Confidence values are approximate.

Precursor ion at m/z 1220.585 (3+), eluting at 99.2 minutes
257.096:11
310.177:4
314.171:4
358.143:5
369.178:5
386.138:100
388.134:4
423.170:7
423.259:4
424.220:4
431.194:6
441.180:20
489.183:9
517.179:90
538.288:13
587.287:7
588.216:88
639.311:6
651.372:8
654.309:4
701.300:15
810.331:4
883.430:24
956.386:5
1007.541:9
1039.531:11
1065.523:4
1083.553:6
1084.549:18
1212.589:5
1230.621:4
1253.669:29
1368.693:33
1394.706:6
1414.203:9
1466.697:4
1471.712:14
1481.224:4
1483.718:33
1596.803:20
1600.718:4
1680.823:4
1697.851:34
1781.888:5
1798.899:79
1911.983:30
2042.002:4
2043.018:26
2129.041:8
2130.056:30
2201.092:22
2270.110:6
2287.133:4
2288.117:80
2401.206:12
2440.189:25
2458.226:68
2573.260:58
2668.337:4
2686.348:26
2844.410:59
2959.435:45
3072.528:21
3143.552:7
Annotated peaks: b2 257.096; y2 310.177; a3 358.143; b3 386.138; y3 424.220; int. MALD 431.194; a4 489.183; b4 517.179; b5 588.216; y5 639.311; b6 701.300; y7 883.430; b9-H2O 956.386; y8 1039.531; y18²⁺ 1065.523; y10 1253.669; y11 1368.693; y26-NH3²⁺ 1414.203; y12-NH3 1466.697; y27-NH3²⁺ 1471.712; y12 1483.718; y13 1596.803; y14-NH3 1680.823; y14 1697.851; y15 1798.899; y16 1911.983; y17 2043.018; y18 2130.056; y19 2201.092; y20-H2O 2270.110; y20 2288.117; y21 2401.206; y22 2458.226; y23 2573.260; y24-H2O 2668.337; y24 2686.348; y26 2844.410; y27 2959.435; y28 3072.528; y29 3143.552
Putative peptide: C[+39.9949]LEMALDGTLDGLSASMITTLDDTLRPFSQNYK 0.75
Measured neutral mass: 3658.733 Da

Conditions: The sample: organism: Treponema phagedenis; material: cell pellet. Proteolytic enzyme: trypsin. Acquisition instrument: Q Exactive.